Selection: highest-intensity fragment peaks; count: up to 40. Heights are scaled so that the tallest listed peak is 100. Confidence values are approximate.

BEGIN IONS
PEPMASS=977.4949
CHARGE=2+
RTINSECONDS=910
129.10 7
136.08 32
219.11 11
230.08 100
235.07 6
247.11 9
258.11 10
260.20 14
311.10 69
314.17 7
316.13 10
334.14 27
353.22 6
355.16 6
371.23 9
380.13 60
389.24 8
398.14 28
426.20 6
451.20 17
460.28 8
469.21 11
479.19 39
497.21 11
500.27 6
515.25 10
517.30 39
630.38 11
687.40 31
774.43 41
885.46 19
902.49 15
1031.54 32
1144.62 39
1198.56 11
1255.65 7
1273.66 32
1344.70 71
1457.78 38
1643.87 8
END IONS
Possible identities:
1) YM[Oxidation]SVIAELEQSGLGAELK 99%
Modifications: oxidation on M2
Elemental formula: C85H140N20O30S
Theoretical neutral mass: 1952.9765 Da
Mass error: -0.6 ppm
Bond coverage: 15 of 17
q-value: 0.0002
Observed mass: 1952.975 Da
Assigned peaks: [(129.10, "y1-H2O"), (136.08, "imm. Y"), (235.07, "internal M[Oxidation]S"), (247.11, "b2-CH4SO"), (258.11, "internal EQ"), (260.20, "y2"), (311.10, "b2"), (314.17, "internal IAE"), (334.14, "b3-CH4SO"), (371.23, "y3-H2O"), (380.13, "b3-H2O"), (389.24, "y3"), (398.14, "b3"), (460.28, "y4"), (479.19, "b4-H2O"), (500.27, "y5-NH3"), (517.30, "y5"), (630.38, "y6"), (687.40, "y7"), (774.43, "y8"), (885.46, "y9-NH3"), (902.49, "y9"), (1031.54, "y10"), (1144.62, "y11"), (1255.65, "y12-H2O"), (1273.66, "y12"), (1344.70, "y13"), (1457.78, "y14"), (1643.87, "y16")]

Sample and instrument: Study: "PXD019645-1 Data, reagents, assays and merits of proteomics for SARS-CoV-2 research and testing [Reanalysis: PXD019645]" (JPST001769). Proteolytic enzyme: trypsin. Instrument | Orbitrap Fusion Lumos.